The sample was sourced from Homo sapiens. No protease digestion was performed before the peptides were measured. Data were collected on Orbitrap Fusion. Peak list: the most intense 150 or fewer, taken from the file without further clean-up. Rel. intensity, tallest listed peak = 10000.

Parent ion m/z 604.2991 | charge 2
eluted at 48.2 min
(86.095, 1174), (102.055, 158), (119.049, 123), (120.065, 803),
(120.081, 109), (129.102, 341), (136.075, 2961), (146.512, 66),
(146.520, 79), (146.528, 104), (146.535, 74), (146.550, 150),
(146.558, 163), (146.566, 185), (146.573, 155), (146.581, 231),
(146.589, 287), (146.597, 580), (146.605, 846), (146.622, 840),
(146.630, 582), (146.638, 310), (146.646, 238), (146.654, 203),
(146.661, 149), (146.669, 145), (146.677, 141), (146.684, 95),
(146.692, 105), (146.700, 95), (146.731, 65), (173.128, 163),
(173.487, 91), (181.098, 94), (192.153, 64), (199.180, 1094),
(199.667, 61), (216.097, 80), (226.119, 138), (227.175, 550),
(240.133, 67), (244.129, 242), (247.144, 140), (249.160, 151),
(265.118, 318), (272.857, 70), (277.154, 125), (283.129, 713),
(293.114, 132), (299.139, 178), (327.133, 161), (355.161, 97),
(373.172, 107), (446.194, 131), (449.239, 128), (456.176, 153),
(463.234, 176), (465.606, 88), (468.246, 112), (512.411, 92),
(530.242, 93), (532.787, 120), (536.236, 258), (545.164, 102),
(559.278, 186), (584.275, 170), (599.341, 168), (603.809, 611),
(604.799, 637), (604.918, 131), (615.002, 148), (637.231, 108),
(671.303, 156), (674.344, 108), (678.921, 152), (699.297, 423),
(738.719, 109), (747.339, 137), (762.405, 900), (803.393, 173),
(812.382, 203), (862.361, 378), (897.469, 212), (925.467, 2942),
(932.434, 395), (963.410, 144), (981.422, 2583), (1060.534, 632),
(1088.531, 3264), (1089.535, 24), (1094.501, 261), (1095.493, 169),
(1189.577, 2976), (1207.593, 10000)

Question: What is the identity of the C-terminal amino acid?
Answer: Threonine, symbol T.

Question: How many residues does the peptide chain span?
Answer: 9 amino acid residues.

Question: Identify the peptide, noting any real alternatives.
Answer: IIDKEYYYT, confident

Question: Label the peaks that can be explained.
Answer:
m/z 86.095: imm. L/I
m/z 102.055: y1-H2O
m/z 120.065: y1
m/z 136.075: imm. Y
m/z 199.180: a2
m/z 227.175: b2
m/z 244.129: internal DK
m/z 265.118: y2-H2O
m/z 283.129: y2
m/z 293.114: internal EY
m/z 299.139: internal YY-CO
m/z 327.133: internal YY
m/z 355.161: internal DKE-H2O
m/z 373.172: internal DKE
m/z 446.194: y3
m/z 456.176: internal EYY
m/z 463.234: b7²⁺
m/z 536.236: internal DKEY
m/z 584.275: internal KEYY
m/z 599.341: b5
m/z 762.405: b6
m/z 897.469: a7
m/z 925.467: b7
m/z 963.410: y7-H2O
m/z 981.422: y7
m/z 1060.534: a8
m/z 1088.531: b8
m/z 1089.535: b8+i
m/z 1094.501: y8
m/z 1207.593: parent